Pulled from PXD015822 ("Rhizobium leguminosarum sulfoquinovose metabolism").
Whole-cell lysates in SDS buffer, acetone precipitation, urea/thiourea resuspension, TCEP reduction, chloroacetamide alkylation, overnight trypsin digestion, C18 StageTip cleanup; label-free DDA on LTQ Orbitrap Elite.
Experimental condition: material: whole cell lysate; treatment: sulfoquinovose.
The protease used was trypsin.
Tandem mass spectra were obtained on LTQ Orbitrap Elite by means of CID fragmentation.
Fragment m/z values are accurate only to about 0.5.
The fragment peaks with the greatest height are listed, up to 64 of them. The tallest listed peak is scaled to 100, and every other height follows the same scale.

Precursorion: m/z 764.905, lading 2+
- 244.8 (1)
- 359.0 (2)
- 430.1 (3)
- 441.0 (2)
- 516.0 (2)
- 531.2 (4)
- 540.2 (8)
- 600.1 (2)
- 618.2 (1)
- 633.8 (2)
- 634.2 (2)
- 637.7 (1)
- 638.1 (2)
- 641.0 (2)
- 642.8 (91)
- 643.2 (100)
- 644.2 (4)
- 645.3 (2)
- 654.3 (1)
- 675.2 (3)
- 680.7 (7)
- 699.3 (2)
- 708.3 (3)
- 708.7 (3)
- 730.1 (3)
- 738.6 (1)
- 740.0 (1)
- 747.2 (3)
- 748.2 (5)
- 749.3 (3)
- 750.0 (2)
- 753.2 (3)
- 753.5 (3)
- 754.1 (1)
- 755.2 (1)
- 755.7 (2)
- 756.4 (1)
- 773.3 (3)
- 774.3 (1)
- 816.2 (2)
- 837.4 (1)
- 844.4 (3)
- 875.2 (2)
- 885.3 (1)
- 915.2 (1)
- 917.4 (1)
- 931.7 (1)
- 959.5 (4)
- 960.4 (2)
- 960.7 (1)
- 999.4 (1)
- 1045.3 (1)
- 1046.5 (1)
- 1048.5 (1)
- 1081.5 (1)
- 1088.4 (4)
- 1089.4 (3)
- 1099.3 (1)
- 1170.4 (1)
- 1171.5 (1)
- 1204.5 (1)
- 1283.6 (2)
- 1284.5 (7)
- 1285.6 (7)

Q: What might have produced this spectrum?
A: IMPVEDAEITAIAR
Estimated confidence: very strong
Other contenders: nothing close

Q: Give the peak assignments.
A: 430.1 (y_4) | 441.0 (b_4) | 531.2 (y_5) | 643.2 (y_12^2+) | 708.7 (y_13^2+) | 773.3 (y_7) | 774.3 (y_7 isotope) | 844.4 (y_8) | 959.5 (y_9) | 960.4 (y_9 isotope) | 1088.4 (y_10) | 1089.4 (y_10 isotope) | 1284.5 (y_12) | 1285.6 (y_12 isotope)

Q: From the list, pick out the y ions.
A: y4, y5, y7, y8, y9, y10, y12 and y13.